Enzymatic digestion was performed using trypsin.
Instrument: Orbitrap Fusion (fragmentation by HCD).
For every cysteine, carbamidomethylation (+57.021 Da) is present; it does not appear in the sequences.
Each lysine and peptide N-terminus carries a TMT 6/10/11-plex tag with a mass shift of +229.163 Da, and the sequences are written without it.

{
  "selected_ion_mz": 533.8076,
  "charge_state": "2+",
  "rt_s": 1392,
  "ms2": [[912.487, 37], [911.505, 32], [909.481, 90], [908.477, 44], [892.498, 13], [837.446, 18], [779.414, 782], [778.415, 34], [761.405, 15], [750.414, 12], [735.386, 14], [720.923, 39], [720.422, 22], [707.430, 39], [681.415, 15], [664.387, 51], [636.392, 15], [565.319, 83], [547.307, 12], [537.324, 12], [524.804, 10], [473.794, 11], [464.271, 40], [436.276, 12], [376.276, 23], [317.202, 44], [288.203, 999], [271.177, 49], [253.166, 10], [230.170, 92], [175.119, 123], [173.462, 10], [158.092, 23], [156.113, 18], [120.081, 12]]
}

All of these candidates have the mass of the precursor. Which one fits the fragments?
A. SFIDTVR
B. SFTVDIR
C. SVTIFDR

B, which is SFTVDIR.

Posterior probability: 99%
Fragment annotation:
- 120.081: Imm-F
- 158.092: y1-NH3
- 175.119: y1
- 230.170: tag ion
- 271.177: y2-NH3
- 288.203: y2
- 317.202: b1
- 436.276: a2
- 464.271: b2
- 524.804: precursor-H2O²⁺
- 537.324: a3
- 547.307: b3-H2O
- 565.319: b3
- 636.392: a4
- 664.387: b4
- 750.414: y6
- 761.405: b5-H2O
- 779.414: b5
- 892.498: b6